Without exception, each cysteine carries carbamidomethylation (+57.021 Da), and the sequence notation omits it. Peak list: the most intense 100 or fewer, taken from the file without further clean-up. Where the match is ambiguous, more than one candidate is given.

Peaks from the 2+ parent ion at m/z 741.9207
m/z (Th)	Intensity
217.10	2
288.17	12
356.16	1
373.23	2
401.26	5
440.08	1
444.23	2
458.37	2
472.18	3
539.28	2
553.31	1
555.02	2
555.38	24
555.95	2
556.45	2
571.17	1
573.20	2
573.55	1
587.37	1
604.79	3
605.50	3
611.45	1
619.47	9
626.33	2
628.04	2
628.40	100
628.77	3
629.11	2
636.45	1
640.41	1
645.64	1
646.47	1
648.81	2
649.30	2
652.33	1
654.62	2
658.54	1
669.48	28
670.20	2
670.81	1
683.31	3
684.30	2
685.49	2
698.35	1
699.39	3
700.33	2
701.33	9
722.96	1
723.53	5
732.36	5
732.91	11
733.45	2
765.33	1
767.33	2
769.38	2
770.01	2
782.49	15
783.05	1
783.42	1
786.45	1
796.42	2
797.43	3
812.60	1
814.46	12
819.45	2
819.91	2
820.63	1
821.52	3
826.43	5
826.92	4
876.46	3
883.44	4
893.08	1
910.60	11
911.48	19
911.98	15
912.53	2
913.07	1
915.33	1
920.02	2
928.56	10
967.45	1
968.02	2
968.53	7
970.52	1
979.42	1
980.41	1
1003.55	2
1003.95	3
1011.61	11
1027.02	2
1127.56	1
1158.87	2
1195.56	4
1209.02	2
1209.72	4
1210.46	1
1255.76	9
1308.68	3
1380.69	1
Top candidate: LNPFTQINPGILR
Probability: 0.99
Other possibilities: none in contention
PTMs: none
Mass error: -5.8 ppm
Intensity explained: 64%
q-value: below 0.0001
Protein's organism: Prymnesium parvum
Precursor neutral mass: 1481.827 Da
Peak identities: 288.17 = y2 +LR, 401.26 = y3 +I, 555.38 = y5 +PG, 669.48 = y6 +N, 782.49 = y7 +I, 910.60 = y8 +Q, 1011.61 = y9 +T, 1255.76 = y11 +PF, 628.40 = y11 2+, 472.18 = b4, 701.33 = b6 +TQ, 814.46 = b7 +I, 928.56 = b8 +N, 1195.56 = b11 +PGI, 1308.68 = b12 +L, 619.47 = y11-H2O 2+, 683.31 = b6-H2O, 796.42 = b7-H2O, 797.43 = b7-NH3, 911.48 = b8-NH3, 732.91 = prec-H2O 2+

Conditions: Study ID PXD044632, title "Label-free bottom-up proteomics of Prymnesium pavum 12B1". The sample material stems from Prymnesium parvum. Experimental condition: strain: 12B1; material: lyophilized cell pellet; extract: tryptic peptides (urea/SDS lysate). Digestion: trypsin. Which instrument and fragmentation? Orbitrap Fusion and CID. Fragment m/z values are accurate only to about 0.5.